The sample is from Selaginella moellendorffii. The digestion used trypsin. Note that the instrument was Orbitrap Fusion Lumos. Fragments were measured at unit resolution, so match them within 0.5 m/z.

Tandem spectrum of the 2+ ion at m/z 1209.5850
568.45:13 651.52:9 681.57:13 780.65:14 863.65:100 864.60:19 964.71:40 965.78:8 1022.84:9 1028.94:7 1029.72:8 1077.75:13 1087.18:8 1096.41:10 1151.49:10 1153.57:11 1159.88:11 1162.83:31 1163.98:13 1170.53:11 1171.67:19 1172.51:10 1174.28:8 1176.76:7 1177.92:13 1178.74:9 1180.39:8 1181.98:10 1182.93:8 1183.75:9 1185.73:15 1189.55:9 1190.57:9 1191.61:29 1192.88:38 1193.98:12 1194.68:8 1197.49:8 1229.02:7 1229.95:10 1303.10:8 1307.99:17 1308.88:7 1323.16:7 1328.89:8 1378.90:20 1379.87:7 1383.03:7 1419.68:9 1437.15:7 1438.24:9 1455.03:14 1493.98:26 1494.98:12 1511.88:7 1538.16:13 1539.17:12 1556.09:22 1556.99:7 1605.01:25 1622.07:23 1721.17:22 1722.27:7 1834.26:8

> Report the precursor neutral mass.
Multiplying (m/z − 1.00728) by 2 gives a neutral mass of 2417.155 Da.

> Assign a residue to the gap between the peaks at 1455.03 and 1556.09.
Between the peaks lies a gap of 101.06, matching threonine (T), for which the residue mass is 101.05.

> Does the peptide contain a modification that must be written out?
No, nothing to report.

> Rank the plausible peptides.
QVGGGWLVQDADDLTPDDITFR
Posterior probability: 0.99

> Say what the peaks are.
{"y5": 651.52, "y7 +PD": 863.65, "y8 +T": 964.71, "y9 +L": 1077.75, "y10 +D": 1192.88, "y11 +D": 1307.99, "y12 +A": 1378.90, "y13 +D": 1493.98, "y14 +Q": 1622.07, "y15 +V": 1721.17, "y16 +L": 1834.26, "y20^2": 1096.41, "b14": 1455.03, "b15 +T": 1556.09, "y14-17": 1605.01, "b6-17": 568.45, "b7-17": 681.57, "b8-17": 780.65, "b10-18": 1022.84, "b14-18": 1437.15, "y7 iso1": 864.60, "y8 iso1": 965.78, "y10 iso1": 1193.98, "y11 iso1": 1308.88, "y12 iso1": 1379.87, "y13 iso1": 1494.98, "b15 iso1": 1556.99, "y15 iso1": 1722.27}

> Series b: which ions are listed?
b14 and b15.

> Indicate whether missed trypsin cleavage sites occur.
None.

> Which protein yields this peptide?
MGS-like domain-containing protein (SELMODRAFT_180496, D8SKB9), residues 396 to 417 (shared; other genes: 1).

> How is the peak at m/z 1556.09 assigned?
Ion b15 is the peak at m/z 1556.09: the first 15 residues (QVGGGWLVQDADDLT), charge 1+.